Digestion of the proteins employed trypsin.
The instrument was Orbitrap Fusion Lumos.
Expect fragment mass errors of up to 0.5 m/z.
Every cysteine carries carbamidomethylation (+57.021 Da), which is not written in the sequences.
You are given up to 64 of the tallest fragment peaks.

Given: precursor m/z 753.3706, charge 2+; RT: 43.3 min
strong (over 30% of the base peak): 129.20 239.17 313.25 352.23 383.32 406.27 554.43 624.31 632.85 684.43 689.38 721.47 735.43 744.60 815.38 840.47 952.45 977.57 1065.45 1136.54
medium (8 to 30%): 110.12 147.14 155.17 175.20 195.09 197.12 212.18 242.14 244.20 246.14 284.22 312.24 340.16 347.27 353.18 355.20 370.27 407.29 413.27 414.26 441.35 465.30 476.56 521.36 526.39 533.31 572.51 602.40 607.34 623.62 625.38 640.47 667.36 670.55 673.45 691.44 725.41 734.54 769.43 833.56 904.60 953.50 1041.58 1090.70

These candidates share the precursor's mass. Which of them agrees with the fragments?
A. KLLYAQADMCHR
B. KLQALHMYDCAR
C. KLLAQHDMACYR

B fits best.

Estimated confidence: 98%
Assignments: 175.20 (y1), 246.14 (y2), 406.27 (y3), 521.36 (y4), 684.43 (y5), 815.38 (y6), 952.45 (y7), 1065.45 (y8), 533.31 (y8^2+), 1136.54 (y9), 632.85 (y10^2+), 689.38 (y11^2+), 242.14 (b2), 370.27 (b3), 441.35 (b4), 554.43 (b5), 691.44 (b6), 667.36 (y5-NH3), 352.23 (b3-H2O), 673.45 (b6-H2O), 413.27 (a4), 526.39 (a5), 744.60 (prec-H2O^2+), 110.12 (imm. H), 353.18 (b3-H2O 13C), 407.29 (y3 13C), 953.50 (y7 13C)